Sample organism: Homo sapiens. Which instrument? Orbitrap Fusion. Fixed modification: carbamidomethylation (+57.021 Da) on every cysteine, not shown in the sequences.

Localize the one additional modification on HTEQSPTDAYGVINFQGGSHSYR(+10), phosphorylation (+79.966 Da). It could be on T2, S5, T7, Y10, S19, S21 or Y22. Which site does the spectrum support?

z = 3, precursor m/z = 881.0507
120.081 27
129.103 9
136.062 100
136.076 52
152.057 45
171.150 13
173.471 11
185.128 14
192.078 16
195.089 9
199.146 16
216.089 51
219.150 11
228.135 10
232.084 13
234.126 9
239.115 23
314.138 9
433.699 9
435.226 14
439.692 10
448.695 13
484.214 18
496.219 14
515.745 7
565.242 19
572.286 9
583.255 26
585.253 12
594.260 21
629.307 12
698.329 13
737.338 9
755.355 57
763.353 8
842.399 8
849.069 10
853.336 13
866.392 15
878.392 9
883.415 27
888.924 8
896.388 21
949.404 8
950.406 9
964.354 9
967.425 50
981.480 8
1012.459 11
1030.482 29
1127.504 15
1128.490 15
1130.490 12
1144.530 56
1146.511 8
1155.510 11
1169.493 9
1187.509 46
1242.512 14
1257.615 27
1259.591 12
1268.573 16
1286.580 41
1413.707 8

On the basis of y3 at 435.226 and y4 at 572.286, the site that fits is S19, not S21. Localization to S19 is in line with y3 at 435.226 and y4 at 572.286; localization to Y22 is not. Fits S19, not Y10: b11²⁺ at 594.260, b11 at 1187.509 and b12 at 1286.580. The site is S19, and the peptide is written HTEQSPTDAYGVINFQGGS(ph)HSYR(+10).

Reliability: almost certain
Peak identities:
120.081	Imm-F
136.076	Imm-Y
185.128	y1
228.135	int(IN)
239.115	b2
314.138	int(PTD)
435.226	y3
439.692	b8-H2O²⁺
448.695	b8²⁺
484.214	b9²⁺
496.219	b4
515.745	y9-H3PO4²⁺
565.242	b5-H2O
572.286	y4
583.255	b5
585.253	b11-H2O²⁺
594.260	b11²⁺
629.307	y11-H3PO4²⁺
698.329	y6-H3PO4
755.355	y7-H3PO4
763.353	b7-H2O
853.336	y7
883.415	y8-H3PO4
896.388	b8
949.404	b9-H2O
950.406	b9-NH3
964.354	y8-NH3
967.425	b9
1030.482	y9-H3PO4
1130.490	b10
1144.530	y10-H3PO4
1169.493	b11-H2O
1187.509	b11
1242.512	y10
1257.615	y11-H3PO4
1268.573	b12-H2O
1286.580	b12
1413.707	y13-H3PO4